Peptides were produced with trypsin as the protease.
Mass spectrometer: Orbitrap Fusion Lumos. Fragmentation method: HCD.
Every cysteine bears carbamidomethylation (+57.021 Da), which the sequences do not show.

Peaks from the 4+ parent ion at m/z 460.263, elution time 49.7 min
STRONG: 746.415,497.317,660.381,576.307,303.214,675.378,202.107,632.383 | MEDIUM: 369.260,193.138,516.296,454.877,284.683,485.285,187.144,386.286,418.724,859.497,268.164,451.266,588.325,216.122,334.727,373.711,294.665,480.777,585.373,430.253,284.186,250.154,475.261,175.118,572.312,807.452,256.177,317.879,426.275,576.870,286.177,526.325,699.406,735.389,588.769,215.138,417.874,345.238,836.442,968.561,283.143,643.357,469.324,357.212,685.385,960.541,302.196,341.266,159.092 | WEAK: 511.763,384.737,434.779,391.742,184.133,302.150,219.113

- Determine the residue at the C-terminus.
  Lysine, written K.

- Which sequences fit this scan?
    RVIQYFATIAATGDLAK - fairly confident

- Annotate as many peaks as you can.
  675.378 is y7+, 746.415 is y8+, 373.711 is y8++, 859.497 is y9+, 430.253 is y9++, 960.541 is y10+, 480.777 is y10++, 516.296 is y11++, 735.389 is y14++, 256.177 is b2+, 369.260 is b3+, 497.317 is b4+, 660.381 is b5+, 807.452 is b6+, 643.357 is b5-NH3+, 341.266 is a3+, 286.177 is int ATI

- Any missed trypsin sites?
  The sequence shows 1: after R1.